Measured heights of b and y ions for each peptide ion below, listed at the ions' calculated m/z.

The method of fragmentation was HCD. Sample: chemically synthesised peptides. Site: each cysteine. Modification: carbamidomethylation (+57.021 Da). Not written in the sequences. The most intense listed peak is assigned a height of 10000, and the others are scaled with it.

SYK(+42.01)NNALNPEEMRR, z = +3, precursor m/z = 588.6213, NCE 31
    {838.9123, 400} [y13^2]
    {817.3985, 500} [y6]
    {757.3806, 10000} [y12^2]
    {672.3279, 9800} [y11^2]
    {615.3064, 2800} [y10^2]
    {591.3032, 200} [y4]
    {558.2849, 1500} [y9^2]
    {522.7591, 900} [b9^2]
    {466.2244, 500} [y7^2]
    {462.2606, 200} [y3]
    {421.2082, 1200} [b3]
    {409.2029, 900} [y6^2]
    {268.1292, 100} [b4^2]
    {251.1026, 700} [b2]
    {175.1190, 700} [y1]

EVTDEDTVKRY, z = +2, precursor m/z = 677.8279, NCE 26
    {1126.5375, 10000} [y9]
    {1025.4899, 3845} [y8]
    {910.4629, 3076} [y7]
    {781.4203, 3076} [y6]
    {666.3933, 1923} [y5]
    {613.3066, 1923} [y10^2]
    {587.2910, 2693} [b10^2]
    {565.3456, 1154} [y4]
    {563.7724, 8076} [y9^2]
    {513.2485, 1154} [y8^2]
    {466.2773, 1154} [y3]
    {455.7351, 1154} [y7^2]
    {338.1823, 1154} [y2]
    {229.1183, 1923} [b2]
    {182.0812, 385} [y1]

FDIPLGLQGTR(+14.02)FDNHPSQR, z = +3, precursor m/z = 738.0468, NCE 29
    {1033.0323, 300} [y18^2]
    {975.5189, 500} [y17^2]
    {918.9768, 10000} [y16^2]
    {870.4504, 1300} [y15^2]
    {813.9084, 2600} [y14^2]
    {785.3976, 500} [y13^2]
    {738.3641, 1200} [y6]
    {737.8881, 300} [b13^2]
    {728.8557, 700} [y12^2]
    {664.8264, 400} [y11^2]
    {487.2623, 300} [y4]
    {473.2395, 200} [b4]
    {376.1867, 300} [b3]
    {369.6857, 100} [y6^2]
    {263.1026, 1600} [b2]

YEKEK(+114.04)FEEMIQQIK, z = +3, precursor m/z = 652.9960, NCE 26
    {1328.5828, 700} [b9]
    {1197.5422, 1300} [b8]
    {1165.5922, 1500} [y9]
    {1068.4996, 1300} [b7]
    {1018.5237, 4500} [y8]
    {939.4570, 1801} [b6]
    {905.9376, 1400} [b13^2]
    {897.4587, 3899} [y13^2]
    {889.4811, 10000} [y7]
    {849.3956, 1801} [b12^2]
    {832.9374, 9902} [y12^2]
    {792.3887, 2200} [b5]
    {785.3663, 1000} [b11^2]
    {768.8900, 700} [y11^2]
    {760.4386, 7700} [y6]
    {721.3370, 2000} [b10^2]
    {704.3687, 1000} [y10^2]
    {664.7950, 4099} [b9^2]
    {629.3981, 9199} [y5]
    {599.2748, 4299} [b8^2]
    {583.2997, 400} [y9^2]
    {550.2507, 900} [b4]
    {534.7535, 4099} [b7^2]
    {516.3140, 6401} [y4]
    {509.7655, 400} [y8^2]
    {470.2322, 2300} [b6^2]
    {445.2442, 300} [y7^2]
    {421.2082, 300} [b3]
    {396.6980, 800} [b5^2]
    {388.2554, 1600} [y3]
    {380.7229, 1000} [y6^2]
    {315.2027, 600} [y5^2]
    {293.1132, 4299} [b2]
    {260.1969, 1300} [y2]
    {147.1128, 2400} [y1]

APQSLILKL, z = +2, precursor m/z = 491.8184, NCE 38
    {911.5924, 400} [y8]
    {814.5397, 2300} [y7]
    {686.4811, 2600} [y6]
    {610.3559, 1500} [b6]
    {599.4490, 600} [y5]
    {497.2718, 1700} [b5]
    {486.3650, 1300} [y4]
    {456.2999, 2900} [y8^2]
    {384.1878, 1000} [b4]
    {373.2809, 3301} [y3]
    {297.1557, 800} [b3]
    {260.1969, 10000} [y2]
    {169.0972, 3301} [b2]
    {132.1019, 1200} [y1]

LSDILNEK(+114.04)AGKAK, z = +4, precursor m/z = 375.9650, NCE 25
    {959.5269, 500} [y8]
    {845.4839, 900} [y7]
    {716.4413, 1200} [y6]
    {650.8646, 1300} [y11^2]
    {642.3513, 500} [b11^2]
    {593.3511, 3401} [y10^2]
    {542.3184, 700} [b5]
    {536.8091, 5698} [y9^2]
    {480.2671, 10000} [y8^2]
    {474.3035, 3701} [y5]
    {463.2562, 1100} [y12^3]
    {452.2490, 500} [b12^3]
    {429.2344, 4199} [b4]
    {423.2456, 2200} [y7^2]
    {403.2664, 2300} [y4]
    {358.7243, 1801} [y6^2]
    {316.1503, 7998} [b3]
    {237.6554, 300} [y5^2]
    {218.1499, 1300} [y2]
    {201.1234, 8101} [b2]
    {147.1128, 1700} [y1]

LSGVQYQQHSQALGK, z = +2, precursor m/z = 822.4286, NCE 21
    {1497.7445, 816} [b14]
    {1440.7230, 7144} [b13]
    {1327.6389, 3264} [b12]
    {1287.6440, 4795} [y11]
    {1256.6018, 1938} [b11]
    {1159.5854, 5918} [y10]
    {1128.5432, 1531} [b10]
    {1041.5112, 2754} [b9]
    {996.5221, 5410} [y9]
    {904.4523, 2245} [b8]
    {868.4636, 4082} [y8]
    {776.3937, 2245} [b7]
    {765.8866, 4695} [y14^2]
    {749.3759, 1837} [b14^2]
    {740.4050, 4387} [y7]
    {722.3706, 10000} [y13^2]
    {720.8651, 3164} [b13^2]
    {693.8599, 1122} [y12^2]
    {664.3231, 2856} [b12^2]
    {648.3351, 2041} [b6]
    {644.3256, 5610} [y11^2]
    {603.3461, 4185} [y6]
    {516.3140, 1327} [y5]
    {485.2718, 3264} [b5]
    {388.2554, 3164} [y4]
    {357.2133, 2754} [b4]
    {317.2183, 4285} [y3]
    {258.1448, 816} [b3]
    {204.1343, 9692} [y2]
    {147.1128, 612} [y1]

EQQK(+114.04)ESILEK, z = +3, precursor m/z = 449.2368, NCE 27
    {718.3981, 3999} [y6]
    {589.3555, 10000} [y5]
    {544.8010, 600} [y8^2]
    {502.3235, 4299} [y4]
    {480.7717, 2000} [y7^2]
    {389.2395, 9502} [y3]
    {386.1670, 400} [b3]
    {276.1554, 4299} [y2]
    {258.1085, 1100} [b2]
    {251.6654, 300} [y4^2]
    {195.1234, 300} [y3^2]
    {147.1128, 5400} [y1]

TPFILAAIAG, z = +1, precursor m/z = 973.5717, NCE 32
    {827.5026, 1300} [b8]
    {714.4185, 8799} [b7]
    {643.3813, 7202} [b6]
    {572.3442, 5498} [b5]
    {459.2602, 8701} [b4]
    {346.1761, 10000} [b3]
    {199.1077, 1500} [b2]